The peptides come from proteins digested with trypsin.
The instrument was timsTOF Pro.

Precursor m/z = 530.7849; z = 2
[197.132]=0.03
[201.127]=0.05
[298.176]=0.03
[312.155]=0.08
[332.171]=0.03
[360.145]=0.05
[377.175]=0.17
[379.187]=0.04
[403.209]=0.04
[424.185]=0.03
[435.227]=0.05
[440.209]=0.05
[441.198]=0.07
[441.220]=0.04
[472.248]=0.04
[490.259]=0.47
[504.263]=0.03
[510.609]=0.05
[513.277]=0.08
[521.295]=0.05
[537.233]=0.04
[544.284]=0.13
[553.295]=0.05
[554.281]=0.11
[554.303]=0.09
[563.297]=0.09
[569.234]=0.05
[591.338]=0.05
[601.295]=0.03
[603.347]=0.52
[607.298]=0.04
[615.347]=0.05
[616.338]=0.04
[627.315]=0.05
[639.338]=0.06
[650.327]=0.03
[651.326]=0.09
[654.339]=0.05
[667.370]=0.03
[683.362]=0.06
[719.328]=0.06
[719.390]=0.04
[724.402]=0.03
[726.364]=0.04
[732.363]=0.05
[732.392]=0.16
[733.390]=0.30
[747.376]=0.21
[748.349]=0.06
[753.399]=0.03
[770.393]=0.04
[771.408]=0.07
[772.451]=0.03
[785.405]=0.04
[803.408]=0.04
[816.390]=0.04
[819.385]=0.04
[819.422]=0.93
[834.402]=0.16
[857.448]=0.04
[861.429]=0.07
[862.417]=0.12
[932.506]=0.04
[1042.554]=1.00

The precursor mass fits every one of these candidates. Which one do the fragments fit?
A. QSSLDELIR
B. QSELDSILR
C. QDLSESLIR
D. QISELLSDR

Option D.

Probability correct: 99%
Ions assigned: b3-NH3 312.155 | y3 377.175 | b4-H2O 440.209 | b4-NH3 441.198 | y4-H2O 472.248 | y4 490.259 | b5-H2O 553.295 | b5-NH3 554.281 | y5 603.347 | b6-NH3 667.370 | y6 732.392 | y7 819.422 | y8 932.506